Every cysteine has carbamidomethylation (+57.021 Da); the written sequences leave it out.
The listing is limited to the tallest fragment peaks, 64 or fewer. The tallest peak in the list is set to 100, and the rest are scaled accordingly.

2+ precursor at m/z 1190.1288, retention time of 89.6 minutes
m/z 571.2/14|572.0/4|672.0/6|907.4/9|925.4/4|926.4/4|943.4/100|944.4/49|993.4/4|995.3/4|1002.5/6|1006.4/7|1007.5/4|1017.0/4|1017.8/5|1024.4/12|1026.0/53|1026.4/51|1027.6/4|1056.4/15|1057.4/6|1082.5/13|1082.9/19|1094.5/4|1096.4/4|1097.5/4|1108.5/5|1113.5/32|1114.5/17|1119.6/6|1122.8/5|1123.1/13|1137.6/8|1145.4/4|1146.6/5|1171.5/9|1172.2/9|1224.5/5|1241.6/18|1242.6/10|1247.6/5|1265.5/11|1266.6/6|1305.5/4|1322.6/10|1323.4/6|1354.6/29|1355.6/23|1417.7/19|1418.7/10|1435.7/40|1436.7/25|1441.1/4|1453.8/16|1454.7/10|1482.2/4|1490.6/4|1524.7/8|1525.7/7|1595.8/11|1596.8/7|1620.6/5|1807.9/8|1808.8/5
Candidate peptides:
1) TLLPDGGEAAVLQGLPSSTPAVER with an M+1 precursor | 90%
Formula: C103H172N28O36 | Cleavages seen: 11 of 23 | Neutral mass: 2378.243 Da (M+1 peak)
Assignments:
y9	943.4
y21 2+	1026.0
y9 isotope	944.4
b15	1435.7
y11	1113.5
y13	1354.6
y13 isotope	1355.6
y22 2+	1082.9
b15-H2O	1417.7
y12	1241.6
y11 isotope	1114.5
y14	1453.8
y10	1056.4
y5	571.2
b11	1024.4
b13	1265.5
y16	1595.8
y12 isotope	1242.6
b14	1322.6
y14 isotope	1454.7
b10-H2O	907.4
b12	1137.6
y15	1524.7
b19	1807.9
y15 isotope	1525.7
y16 isotope	1596.8
b11-H2O	1006.4
y10 isotope	1057.4
b13 isotope	1266.6
b12-H2O	1119.6
b19 isotope	1808.8
b13-H2O	1247.6
y12-NH3	1224.5
y21-H2O 2+	1017.0
b14-NH3	1305.5
y5 isotope	572.0

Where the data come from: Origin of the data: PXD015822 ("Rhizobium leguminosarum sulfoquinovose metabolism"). The material is from Rhizobium cf. leguminosarum. Sample details: material: whole cell lysate; treatment: sulfoquinovose. Enzyme: trypsin. Run on LTQ Orbitrap Elite, fragmented with CID. The fragment scans are low resolution (about ±0.5 m/z).